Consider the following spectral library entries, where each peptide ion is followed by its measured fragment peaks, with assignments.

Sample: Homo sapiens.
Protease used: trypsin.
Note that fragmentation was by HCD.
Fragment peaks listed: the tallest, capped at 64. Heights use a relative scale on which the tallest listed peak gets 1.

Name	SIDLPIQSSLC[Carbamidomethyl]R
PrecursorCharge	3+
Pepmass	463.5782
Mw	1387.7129
mass/charge          RA  annotation
   101.0715        0.20      imm(Q)
   102.0555        0.06
   120.0810        0.34
   126.0550        0.11
   128.1070        0.10
   129.1023        0.21
   130.0865        0.10
   133.0432        0.07 imm(C(cam))
   136.0757        0.33
   147.1129        0.13
   149.0450        0.08
   156.1750        0.13
   157.1334        0.07
   158.0925        0.07      y1-NH3
   167.0563        0.12
   173.1289        0.77          a2
   175.1193        0.31          y1
   179.0484        0.10
   183.1494        0.40  int(LP-CO)
   185.1282        0.08
   193.1331        0.09
   199.1804        0.16
   201.1236        0.35          b2
   210.0245        0.08
   211.1444        0.18     int(LP)
   218.1504        0.08
   221.1287        0.10
   223.0644        0.06
   227.1754        0.08
   229.1189        0.05     int(ID)
   239.1392        0.12
   249.1600        0.09
   257.1500        0.06
   279.1703        0.06
   294.1800        0.06
   316.1502        0.43          b3
   318.1227        0.17      y2-NH3
   326.1741        0.06    int(DLP)
   335.1497        0.14          y2
   339.2035        0.07    int(PIQ)
   341.0157        0.09
   359.0284        1.00
   361.0255        0.32
   365.2155        0.06
   366.6787        0.07    y6-H2O++
   393.2498        0.06
   395.1928        0.06
   401.2390        0.07          a4
   413.2044        0.13
   429.0883        0.15
   429.2344        0.09          b4
   431.0865        0.07
   448.2341        0.08          y3
   526.2854        0.10          b5
   535.2672        0.15          y4
   622.2979        0.58          y5
   643.3126        0.09
   651.3463        0.14       y11++
   732.3440        0.12      y6-H2O
   733.3329        0.23      y6-NH3
   743.4464        0.07
   750.3555        0.30          y6
   863.4423        0.07          y7
   960.4927        0.06          y8
How sure: high, 99%